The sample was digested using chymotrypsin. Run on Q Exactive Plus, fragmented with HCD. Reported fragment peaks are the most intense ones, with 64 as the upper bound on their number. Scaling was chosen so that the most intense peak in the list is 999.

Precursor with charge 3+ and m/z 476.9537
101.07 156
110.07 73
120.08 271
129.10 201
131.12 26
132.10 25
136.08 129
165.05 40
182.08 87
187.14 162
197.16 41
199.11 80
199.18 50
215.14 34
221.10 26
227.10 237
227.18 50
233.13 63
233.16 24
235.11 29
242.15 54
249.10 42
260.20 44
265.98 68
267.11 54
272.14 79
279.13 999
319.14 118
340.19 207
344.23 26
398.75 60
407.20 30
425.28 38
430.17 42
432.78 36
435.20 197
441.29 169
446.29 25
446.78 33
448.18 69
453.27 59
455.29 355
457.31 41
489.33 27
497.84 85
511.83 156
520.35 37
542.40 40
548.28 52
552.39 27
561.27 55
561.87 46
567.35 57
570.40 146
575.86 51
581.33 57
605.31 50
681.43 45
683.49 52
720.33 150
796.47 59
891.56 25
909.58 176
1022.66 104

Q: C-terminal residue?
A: Y = tyrosine.

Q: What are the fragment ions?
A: imm. Q 101.07, imm. Y 136.08, y1+ 182.08, b2-NH3+ 199.11, internal-LL-CO 199.18, internal-PE 227.10, internal-LL 227.18, internal-LQ 242.15, y2+ 279.13, internal-LPE 340.19, b3+ 344.23, b7++ 398.75, b8-H2O++ 446.29, b8-NH3++ 446.78, internal-LLPE 453.27, b8++ 455.29, b4+ 457.31, b9++ 511.83, a5+ 542.40, b5-H2O+ 552.39, b10-NH3++ 567.35, b5+ 570.40, b10++ 575.86, internal-PELLQ 581.33, b8-H2O+ 891.56, b8+ 909.58, b9+ 1022.66

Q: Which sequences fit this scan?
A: KSKLLPELLQPY
Posterior probability: 99%
Apparently also in the isolation window: RDYLGDFIEHY (3+), giving b2+ 272.14, y2+ 319.14, b3+ 435.20, y3+ 448.18, b4+ 548.28, y4+ 561.27, b5+ 605.31, b6+ 720.33